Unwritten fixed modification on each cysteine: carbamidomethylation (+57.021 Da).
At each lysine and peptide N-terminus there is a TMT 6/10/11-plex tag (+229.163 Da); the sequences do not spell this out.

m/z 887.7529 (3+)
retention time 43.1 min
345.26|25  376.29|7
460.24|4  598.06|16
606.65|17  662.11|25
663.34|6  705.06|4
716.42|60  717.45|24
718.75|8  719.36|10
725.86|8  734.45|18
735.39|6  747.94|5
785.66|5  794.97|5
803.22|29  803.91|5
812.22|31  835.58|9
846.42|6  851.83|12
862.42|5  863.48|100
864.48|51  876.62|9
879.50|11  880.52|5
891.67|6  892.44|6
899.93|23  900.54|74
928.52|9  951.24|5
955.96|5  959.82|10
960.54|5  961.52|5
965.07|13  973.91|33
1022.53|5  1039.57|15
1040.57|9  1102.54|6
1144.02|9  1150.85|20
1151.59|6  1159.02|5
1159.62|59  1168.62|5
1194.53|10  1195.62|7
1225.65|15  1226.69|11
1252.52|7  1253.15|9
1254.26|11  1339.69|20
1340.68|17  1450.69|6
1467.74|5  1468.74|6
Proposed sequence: N[Deamidated]NFGAEPPHQNGECYPNEK
Confidence: 0.70
Lower-ranked matches: NN[Deamidated]FGAEPPHQNGECYPNEK (confidence 0.25)
The peaks do not settle the modification site.
Organism: Homo sapiens | Neutral mass: 2660.237 Da
Fragment assignments, assuming the first: 345.26 b1, 376.29 y1, 598.06 b9^2+, 662.11 b10^2+, 716.42 y4, 717.45 y4 13C, 718.75 b11^2+, 734.45 b5 or y10^2+, 803.22 y11^2+ or b13-H2O^2+, 812.22 b13^2+, 846.42 b6-NH3, 851.83 y12^2+, 862.42 y5-NH3, 863.48 b6, 864.48 b6 13C, 879.50 y5, 880.52 y5 13C, 899.93 y13^2+, 960.54 b7, 973.91 b15^2+, 1039.57 y6, 1151.59 y7-NH3, 1159.02 y18^2+, 1168.62 y7, 1194.53 b9, 1195.62 b9 13C, 1225.65 y8, 1226.69 y8 13C, 1339.69 y9, 1340.68 y9 13C, 1450.69 y10-NH3, 1467.74 y10

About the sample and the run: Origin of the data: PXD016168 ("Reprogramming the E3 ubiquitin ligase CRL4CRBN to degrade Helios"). Organism of origin: Homo sapiens. Sample conditions: run type: fraction series; strain: Jurkat; material: cells; health: T-cell acute lymphoblastic leukemia cell line; time: 4 hours; tmt channels: vehicle (DMSO) x3, ALV1 1 µM, ALV2 1 µM; fraction: 16. The proteins underwent trypsin digestion. The fragmentation method was CID, and the measurements were made on Orbitrap Fusion Lumos. The fragment scans are low resolution (about ±0.5 m/z).